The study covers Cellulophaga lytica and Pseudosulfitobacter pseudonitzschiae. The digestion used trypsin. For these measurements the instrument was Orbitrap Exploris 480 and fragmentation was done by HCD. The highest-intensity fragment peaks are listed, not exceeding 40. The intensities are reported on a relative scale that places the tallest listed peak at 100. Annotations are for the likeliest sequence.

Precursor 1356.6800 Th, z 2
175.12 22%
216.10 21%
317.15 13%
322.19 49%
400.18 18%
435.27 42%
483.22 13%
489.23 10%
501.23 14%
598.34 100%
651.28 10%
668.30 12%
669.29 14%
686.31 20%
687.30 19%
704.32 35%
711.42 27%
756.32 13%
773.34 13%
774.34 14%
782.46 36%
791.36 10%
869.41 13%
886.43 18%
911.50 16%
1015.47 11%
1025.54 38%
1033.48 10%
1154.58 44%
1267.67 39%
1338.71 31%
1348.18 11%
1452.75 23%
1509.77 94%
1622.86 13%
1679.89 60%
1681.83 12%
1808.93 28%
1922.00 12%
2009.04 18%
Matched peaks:
y1 +R: 175.12
y2 +F: 322.19
y3 +I: 435.27
y4 +Y: 598.34
y5 +I: 711.42
y6 +A: 782.46
y7 +E: 911.50
y8 +N: 1025.54
y9 +E: 1154.58
y10 +L: 1267.67
y11 +A: 1338.71
y12 +N: 1452.75
y13 +G: 1509.77
y14 +L: 1622.86
y15 +G: 1679.89
y16 +E: 1808.93
y17 +L: 1922.00
y18 +S: 2009.04
b2 +SQ: 216.10
b3 +T: 317.15
b7: 704.32
b8 +S: 791.36
b10 +LE: 1033.48
b4-H2O: 400.18
b5-H2O: 501.23
b7-H2O: 686.31
b7-NH3: 687.30
b8-H2O: 773.34
b9-H2O: 886.43
b10-H2O: 1015.47
precursor-NH3 2+: 1348.18
Best hit: SQTTTNASLEGLGNALENEAIYIFR - 0.99
Modifications: none
Share of listed intensity explained: 89%
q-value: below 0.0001
Order taken from the database: S1-Q2, T4-A7